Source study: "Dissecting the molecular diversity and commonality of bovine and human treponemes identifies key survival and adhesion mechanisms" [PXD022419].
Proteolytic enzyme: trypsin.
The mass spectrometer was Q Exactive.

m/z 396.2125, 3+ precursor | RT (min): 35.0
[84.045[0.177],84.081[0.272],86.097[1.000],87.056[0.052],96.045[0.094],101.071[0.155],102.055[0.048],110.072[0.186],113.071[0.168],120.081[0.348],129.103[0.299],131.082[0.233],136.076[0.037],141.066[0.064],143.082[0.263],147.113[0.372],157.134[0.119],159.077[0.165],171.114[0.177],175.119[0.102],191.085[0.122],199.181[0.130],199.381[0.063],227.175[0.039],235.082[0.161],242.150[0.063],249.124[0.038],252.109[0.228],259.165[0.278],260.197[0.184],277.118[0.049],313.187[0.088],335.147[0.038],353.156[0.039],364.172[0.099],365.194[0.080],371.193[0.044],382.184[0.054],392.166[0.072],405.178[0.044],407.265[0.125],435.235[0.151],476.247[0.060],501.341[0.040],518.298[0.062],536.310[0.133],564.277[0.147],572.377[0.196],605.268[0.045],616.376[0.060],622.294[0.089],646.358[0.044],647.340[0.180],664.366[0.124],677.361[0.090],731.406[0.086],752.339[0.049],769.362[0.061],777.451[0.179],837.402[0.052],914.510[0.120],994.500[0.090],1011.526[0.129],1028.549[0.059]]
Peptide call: GTNHIQEFLK
Estimated confidence: 99%
Modifications: none | Chemical formula: C53H83N15O16 | Monoisotopic mass: 1185.6142 Da | Precursor error: +1.2 ppm | Cleavages seen: 8 of 9 | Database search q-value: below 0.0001 | Protein match: 1-acyl-sn-glycerol-3-phosphate acyltransferase (FUT82_00990, A0A0B7GYV1) | Protein positions: 60-69 | Measured neutral mass: 1185.616 Da | Residues the ladder does not order: G1-T2
Fragment matches: {"84.05": "imm. E-H2O", "84.08": "imm. K-NH3", "86.10": "imm. L/I", "87.06": "imm. N", "101.07": "imm. Q", "102.06": "imm. E", "110.07": "imm. H", "120.08": "imm. F", "129.10": "y1-H2O", "131.08": "a2", "141.07": "b2-H2O", "147.11": "y1", "159.08": "b2", "242.15": "IQ internal", "249.12": "EF-CO internal", "252.11": "NH internal", "260.20": "y2", "277.12": "EF internal", "335.15": "TNH-H2O internal", "353.16": "TNH internal", "365.19": "NHI internal", "371.19": "IQE internal", "392.17": "b4-H2O", "405.18": "QEF internal", "407.27": "y3", "518.30": "y4-H2O", "536.31": "y4", "646.36": "y5-H2O", "647.34": "y5-NH3", "664.37": "y5", "777.45": "y6", "914.51": "y7", "1011.53": "y8-NH3", "1028.55": "y8"}